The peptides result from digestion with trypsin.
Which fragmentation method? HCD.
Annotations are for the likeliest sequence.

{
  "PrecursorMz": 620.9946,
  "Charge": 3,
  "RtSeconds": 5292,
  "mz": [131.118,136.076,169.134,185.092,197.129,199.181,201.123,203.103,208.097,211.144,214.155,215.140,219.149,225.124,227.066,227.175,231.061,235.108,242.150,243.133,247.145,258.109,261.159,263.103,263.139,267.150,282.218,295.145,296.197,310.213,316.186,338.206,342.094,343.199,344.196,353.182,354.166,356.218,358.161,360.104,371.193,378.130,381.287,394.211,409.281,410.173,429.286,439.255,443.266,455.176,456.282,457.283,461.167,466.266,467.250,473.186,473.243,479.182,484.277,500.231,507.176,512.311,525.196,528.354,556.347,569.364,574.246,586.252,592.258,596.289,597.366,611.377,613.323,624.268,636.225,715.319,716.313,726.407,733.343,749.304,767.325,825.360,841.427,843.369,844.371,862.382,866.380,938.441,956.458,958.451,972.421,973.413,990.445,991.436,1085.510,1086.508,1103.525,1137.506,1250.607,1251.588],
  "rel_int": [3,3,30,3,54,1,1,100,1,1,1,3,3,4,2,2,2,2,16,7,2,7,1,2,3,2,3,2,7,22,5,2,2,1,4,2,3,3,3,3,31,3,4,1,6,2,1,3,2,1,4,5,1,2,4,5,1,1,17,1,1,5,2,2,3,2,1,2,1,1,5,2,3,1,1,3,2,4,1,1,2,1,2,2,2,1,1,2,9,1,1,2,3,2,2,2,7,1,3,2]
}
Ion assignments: 169.13 (int VP-CO), 185.09 (y2-H2O), 197.13 (int VP), 199.18 (int IL-CO), 203.10 (y2), 211.14 (int IP), 214.16 (a2), 215.14 (int EI-CO), 219.15 (int FV-CO), 225.12 (b2-NH3), 227.18 (int IL), 231.06 (int DD), 235.11 (int DF-CO), 242.15 (b2), 243.13 (int EI), 247.15 (int FV), 258.11 (int QE), 263.10 (int DF), 267.15 (int FF-CO), 295.15 (int FF), 296.20 (int VPV), 310.21 (int PVI), 316.19 (y3), 338.21 (int EIL-H2O), 342.09 (int EDD-H2O), 343.20 (a3), 344.20 (int FVP), 353.18 (b3-H2O), 354.17 (b3-NH3), 356.22 (int EIL), 358.16 (int LED), 360.10 (int EDD), 371.19 (b3), 378.13 (int DDF), 394.21 (int FFV), 409.28 (int VPVI), 410.17 (int DFF), 443.27 (int FVPV), 456.28 (a4), 466.27 (b4-H2O), 467.25 (b4-NH3), 473.19 (int LEDD), 484.28 (b4), 507.18 (int EDDF), 512.31 (y5), 525.20 (int DDFF), 569.36 (a5), 597.37 (b5), 611.38 (y6), 726.41 (b6), 841.43 (b7), 938.44 (b8-H2O), 956.46 (b8), 1085.51 (b9-H2O), 1086.51 (b9-NH3), 1103.53 (b9), 1250.61 (b10)
Proposed peptide: IQEILEDDFFVPVIPS
ID confidence: high, 99%
Mods: none; Elemental formula: C88H133N17O27; Monoisotopic mass: 1859.9557 Da; Mass error: +3.4 ppm; Explained intensity: 84%; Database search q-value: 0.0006